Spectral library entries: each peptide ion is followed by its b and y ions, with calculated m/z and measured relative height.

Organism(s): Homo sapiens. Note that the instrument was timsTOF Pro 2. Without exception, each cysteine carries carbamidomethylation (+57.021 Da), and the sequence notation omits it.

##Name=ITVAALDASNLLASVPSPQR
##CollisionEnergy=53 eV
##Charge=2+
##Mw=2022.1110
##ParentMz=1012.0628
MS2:
584.315   999 "y5"
385.245   472 "b4"
456.282   469 "b5"
400.230   417 "y3"
569.366   390 "b6"
770.416   382 "y7"
841.453   369 "y8"
842.462   316 "b9"
314.207   295 "b3"
755.430   293 "b8"
683.383   274 "y6"
1067.621   264 "y10"
1181.664   261 "y11"
684.393   256 "b7"
1340.742   243 "b14"
1454.760   214 "y14"
1069.589   185 "b11"
1268.696   158 "y12"
956.505   142 "b10"
954.537   97 "y9"
1182.673   61 "b12"
1339.733   24 "y13"
//

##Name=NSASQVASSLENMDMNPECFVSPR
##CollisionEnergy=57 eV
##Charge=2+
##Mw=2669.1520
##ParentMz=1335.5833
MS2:
658.315   999 "b7"
359.204   939 "y3"
587.278   844 "b6"
991.467   809 "y8"
765.371   613 "y6"
1319.590   583 "b13"
745.348   571 "b8"
945.464   553 "b10"
1105.510   547 "y9"
605.341   476 "y5"
1074.506   476 "b11"
488.210   351 "b5"
894.414   351 "y7"
1188.549   333 "b12"
832.380   303 "b9"
1482.617   268 "y12"
//

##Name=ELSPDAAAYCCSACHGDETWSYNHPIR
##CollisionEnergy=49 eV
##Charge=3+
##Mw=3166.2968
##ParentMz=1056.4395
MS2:
1278.018   999 "y21²⁺"
385.256   848 "y3"
755.357   841 "b8"
522.315   787 "y4"
427.219   732 "b4"
1045.434   719 "y17²⁺"
1313.536   719 "y22²⁺"
886.453   691 "y7"
613.283   678 "b6"
799.421   622 "y6"
1419.576   609 "y24²⁺"
1125.449   527 "y18²⁺"
886.384   513 "y14²⁺"
1206.981   513 "y19²⁺"
536.770   472 "y8²⁺"
1173.580   308 "y9"
636.358   233 "y5"
918.420   171 "b9"
//

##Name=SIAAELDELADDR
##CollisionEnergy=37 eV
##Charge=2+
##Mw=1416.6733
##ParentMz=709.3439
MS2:
343.198   999 "b4"
700.351   620 "b7"
589.294   561 "y5"
472.240   516 "b5"
833.364   509 "y7"
1075.490   503 "y9"
946.448   424 "y8"
718.337   333 "y6"
1217.564   327 "y11"
//

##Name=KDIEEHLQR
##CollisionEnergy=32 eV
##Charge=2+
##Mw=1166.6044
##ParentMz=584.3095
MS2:
553.320   999 "y4"
244.129   855 "b2"
811.406   737 "y6"
416.262   636 "y3"
924.490   572 "y7"
486.256   497 "b4"
682.363   465 "y5"
752.357   465 "b6"
1039.517   449 "y8"
357.213   267 "b3"
865.441   128 "b7"
//

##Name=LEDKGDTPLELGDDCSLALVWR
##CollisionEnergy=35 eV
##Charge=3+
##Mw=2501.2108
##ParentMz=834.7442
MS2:
872.440   999 "y15²⁺"
1195.071   868 "y21²⁺"
485.248   792 "b9²⁺"
1130.549   732 "y20²⁺"
749.849   726 "b14²⁺"
873.380   720 "b16²⁺"
644.388   688 "y5"
702.851   688 "y12²⁺"
969.489   660 "b9"
658.304   557 "b6"
1021.983   546 "b19²⁺"
759.352   524 "b7"
573.351   519 "y4"
560.284   470 "y9²⁺"
646.309   464 "y11²⁺"
692.336   464 "b13²⁺"
965.441   464 "b18²⁺"
922.964   453 "y16²⁺"
1211.615   420 "b11"
1119.562   415 "y9"
549.769   404 "b10²⁺"
1291.610   399 "y11"
361.198   360 "y2"
1098.531   328 "b10"
844.504   147 "y7"
//

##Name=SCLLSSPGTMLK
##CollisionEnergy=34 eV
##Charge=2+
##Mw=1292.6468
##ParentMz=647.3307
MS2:
1046.591   999 "y10"
391.237   927 "y3"
646.359   604 "y6"
820.423   598 "y8"
933.507   598 "y9"
802.376   557 "b8"
361.154   544 "b3"
733.391   532 "y7"
492.285   431 "y4"
//

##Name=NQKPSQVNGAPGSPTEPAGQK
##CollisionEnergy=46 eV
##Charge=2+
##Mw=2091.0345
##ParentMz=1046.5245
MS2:
555.289   999 "b5"
1068.532   814 "y11"
1196.591   774 "y13"
971.479   741 "y10"
243.109   660 "b2"
1310.634   564 "y14"
371.204   508 "b3"
683.347   500 "b6"
782.416   483 "b7"
500.283   411 "y5"
953.480   403 "b9"
1024.517   314 "b10"
827.426   153 "y8"
//